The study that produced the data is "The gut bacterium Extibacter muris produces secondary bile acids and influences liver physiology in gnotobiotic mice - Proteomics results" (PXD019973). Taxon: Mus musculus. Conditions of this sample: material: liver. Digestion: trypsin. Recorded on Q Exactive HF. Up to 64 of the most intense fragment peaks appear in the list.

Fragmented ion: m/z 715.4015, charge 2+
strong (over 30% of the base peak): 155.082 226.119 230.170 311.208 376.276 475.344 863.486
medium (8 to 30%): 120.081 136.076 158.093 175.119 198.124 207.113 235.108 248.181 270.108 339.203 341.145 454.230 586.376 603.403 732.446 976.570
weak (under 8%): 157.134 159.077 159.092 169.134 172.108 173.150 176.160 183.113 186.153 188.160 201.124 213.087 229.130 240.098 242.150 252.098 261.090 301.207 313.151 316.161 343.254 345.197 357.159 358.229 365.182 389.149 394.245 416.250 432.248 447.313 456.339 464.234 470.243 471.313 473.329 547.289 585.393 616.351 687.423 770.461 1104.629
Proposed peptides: {"LDPGAIMEQVK[TMT6plex]": "confident"}
Mods: a TMT 6/10/11-plex tag on K11; Formula: C60[13C]4H109N14[15N]O19S; Precursor mass error: +2.5 ppm; Intensity explained: 59%; Source protein: Mitochondrial import inner membrane translocase subunit Tim13 (Timm13, P62075); Protein positions: 17-27; Organism: Mus musculus; Neutral mass: 1428.788 Da; Residues the ladder does not order: L1-P3, G4-A5
Fragment matches: a2 = 201.124, internal PGA = 226.119, cleaved tag = 230.170, internal GAI = 242.150, internal DPG = 270.108, internal PGAI = 339.203, internal DPGA = 341.145, b4-H2O = 365.182, y1 = 376.276, internal MEQ = 389.149, y5^2 = 432.248, b5 = 454.230, internal PGAIM = 470.243, y2 = 475.344, y3-H2O = 585.393, y3-NH3 = 586.376, y3 = 603.403, y4 = 732.446, y5 = 863.486, y6 = 976.570, y8 = 1104.629